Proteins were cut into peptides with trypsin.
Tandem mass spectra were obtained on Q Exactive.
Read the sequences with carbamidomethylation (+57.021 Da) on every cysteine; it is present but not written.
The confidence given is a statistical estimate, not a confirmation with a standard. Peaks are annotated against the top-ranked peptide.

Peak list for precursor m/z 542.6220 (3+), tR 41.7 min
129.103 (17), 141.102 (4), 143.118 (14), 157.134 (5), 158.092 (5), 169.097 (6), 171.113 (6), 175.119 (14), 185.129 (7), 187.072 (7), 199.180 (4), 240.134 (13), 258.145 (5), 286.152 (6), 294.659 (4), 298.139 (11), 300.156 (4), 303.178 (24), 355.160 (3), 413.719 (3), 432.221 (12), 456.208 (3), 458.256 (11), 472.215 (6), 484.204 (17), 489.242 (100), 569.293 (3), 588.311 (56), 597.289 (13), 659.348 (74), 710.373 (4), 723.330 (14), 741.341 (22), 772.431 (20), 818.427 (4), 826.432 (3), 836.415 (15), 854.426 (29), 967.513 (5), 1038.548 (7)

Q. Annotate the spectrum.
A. 143.118 is internal AV-CO | 157.134 is internal IA-CO | 158.092 is y1-NH3+ | 169.097 is b3-H2O++ | 171.113 is internal AV | 175.119 is y1+ | 185.129 is internal IA | 187.072 is internal EG | 240.134 is b2-H2O+ | 258.145 is b2+ | 286.152 is y3-NH3+ | 294.659 is y6++ | 298.139 is b6-NH3++ | 300.156 is internal GEI | 303.178 is y3+ | 355.160 is internal PAEG | 432.221 is y4+ | 472.215 is y5-NH3+ | 484.204 is internal PAEGE | 489.242 is y5+ | 588.311 is y6+ | 597.289 is internal PAEGEI | 659.348 is y7+ | 723.330 is b7-H2O+ | 741.341 is b7+ | 772.431 is y8+ | 826.432 is a8+ | 836.415 is b8-H2O+ | 854.426 is b8+ | 967.513 is b9+ | 1038.548 is b10+

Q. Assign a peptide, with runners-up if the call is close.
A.
1. EKPAEGEIIAVGEGAR | 99%

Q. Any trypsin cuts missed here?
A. No, none.

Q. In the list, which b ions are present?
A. b2, b7, b8, b9 and b10.